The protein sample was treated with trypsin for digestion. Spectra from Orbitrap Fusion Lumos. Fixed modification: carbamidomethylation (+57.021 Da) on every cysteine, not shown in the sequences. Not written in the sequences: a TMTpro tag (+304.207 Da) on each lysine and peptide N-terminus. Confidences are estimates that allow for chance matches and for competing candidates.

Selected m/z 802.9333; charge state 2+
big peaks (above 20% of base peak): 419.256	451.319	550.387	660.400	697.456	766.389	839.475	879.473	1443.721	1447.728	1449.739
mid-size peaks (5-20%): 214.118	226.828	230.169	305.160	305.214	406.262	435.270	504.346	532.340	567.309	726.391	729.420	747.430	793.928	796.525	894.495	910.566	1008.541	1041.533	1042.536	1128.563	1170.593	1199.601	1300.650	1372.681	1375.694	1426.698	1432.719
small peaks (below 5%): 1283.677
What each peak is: 305.16 (y2-17) | 305.21 (whole tag) | 406.26 (b1) | 435.27 (y3) | 726.39 (y5) | 766.39 (b5) | 793.93 (precursor-18^2) | 839.48 (y6) | 879.47 (b6) | 1041.53 (y8) | 1042.54 (b7) | 1128.56 (y9) | 1170.59 (b8) | 1199.60 (y10) | 1283.68 (b9)
Interpretation: TASSDLYQLFR
P(correct): 99%
PTMs: only the fixed ones | Chemical formula: C66[13C]7H114N16[15N]2O22 | Calculated monoisotopic mass: 1603.8531 Da | Bonds covered: 8 of 10 | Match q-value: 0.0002 | Neutral mass: 1603.852 Da | Order not fixed by the main ion series: S4-D5, F10-R11